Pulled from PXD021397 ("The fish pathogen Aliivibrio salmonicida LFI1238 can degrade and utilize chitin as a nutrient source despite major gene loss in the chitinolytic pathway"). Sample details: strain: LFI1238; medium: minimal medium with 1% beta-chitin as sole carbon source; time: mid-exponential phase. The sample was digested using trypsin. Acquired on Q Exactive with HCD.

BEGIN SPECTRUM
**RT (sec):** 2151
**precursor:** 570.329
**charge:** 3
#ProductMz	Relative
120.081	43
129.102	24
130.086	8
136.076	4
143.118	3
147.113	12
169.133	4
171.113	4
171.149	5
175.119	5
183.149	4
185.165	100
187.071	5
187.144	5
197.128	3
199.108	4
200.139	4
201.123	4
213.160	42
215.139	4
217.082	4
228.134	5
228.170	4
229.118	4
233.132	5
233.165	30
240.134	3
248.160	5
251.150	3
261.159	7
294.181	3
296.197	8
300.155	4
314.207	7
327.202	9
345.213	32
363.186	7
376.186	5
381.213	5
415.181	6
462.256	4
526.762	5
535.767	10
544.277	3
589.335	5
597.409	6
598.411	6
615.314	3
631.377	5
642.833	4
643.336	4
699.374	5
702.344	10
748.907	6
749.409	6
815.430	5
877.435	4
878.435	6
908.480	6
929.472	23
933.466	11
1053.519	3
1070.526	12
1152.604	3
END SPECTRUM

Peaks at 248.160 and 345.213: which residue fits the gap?
A gap of 97.053 fits proline (P), residue mass 97.053.

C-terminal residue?
Lysine, K.

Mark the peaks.
imm. F 120.081 | y1-H2O 129.102 | y1-NH3 130.086 | y1 147.113 | internal-PT-CO 171.113 | a2 185.165 | internal-LT-CO 187.144 | internal-LT-H2O 197.128 | internal-PT 199.108 | b2 213.160 | internal-LT 215.139 | y2 248.160 | internal-IH 251.150 | internal-VLT-H2O 296.197 | internal-VLT 314.207 | y3-H2O 327.202 | y3 345.213 | y9-H2O++ 526.762 | y9++ 535.767 | y5 589.335 | y11++ 642.833 | y11++ isotope 643.336 | y12++ 699.374 | y13++ 748.907 | y13++ isotope 749.409 | y8 933.466 | y9 1070.526

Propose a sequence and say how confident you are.
1. VIVLTIHTENPFPTK	almost certain, 99%